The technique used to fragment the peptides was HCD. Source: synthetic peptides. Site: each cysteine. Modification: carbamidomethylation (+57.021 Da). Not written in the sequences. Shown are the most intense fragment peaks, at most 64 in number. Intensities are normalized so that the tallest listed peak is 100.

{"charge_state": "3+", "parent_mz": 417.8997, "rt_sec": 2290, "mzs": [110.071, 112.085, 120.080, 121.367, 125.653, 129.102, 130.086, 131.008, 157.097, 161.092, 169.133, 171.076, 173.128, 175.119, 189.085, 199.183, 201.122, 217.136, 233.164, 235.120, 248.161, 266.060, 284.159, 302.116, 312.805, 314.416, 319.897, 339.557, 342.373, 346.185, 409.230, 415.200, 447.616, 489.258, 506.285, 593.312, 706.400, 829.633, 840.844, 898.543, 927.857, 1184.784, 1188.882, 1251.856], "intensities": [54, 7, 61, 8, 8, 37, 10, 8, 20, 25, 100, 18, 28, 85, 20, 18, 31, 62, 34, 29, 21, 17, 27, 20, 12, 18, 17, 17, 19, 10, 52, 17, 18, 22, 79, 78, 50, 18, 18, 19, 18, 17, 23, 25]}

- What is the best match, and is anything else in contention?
  IMTSLLSPPHR
Estimated confidence: confident

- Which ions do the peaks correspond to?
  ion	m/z
imm H	110.07
imm R-NH3	112.09
y1	175.12
a2	217.14
b3	346.19
y3	409.23
b4-H2O	415.20
y4-NH3	489.26
y4	506.29
y5	593.31
y6	706.40

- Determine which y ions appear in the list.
  y1, y3, y4, y5 and y6.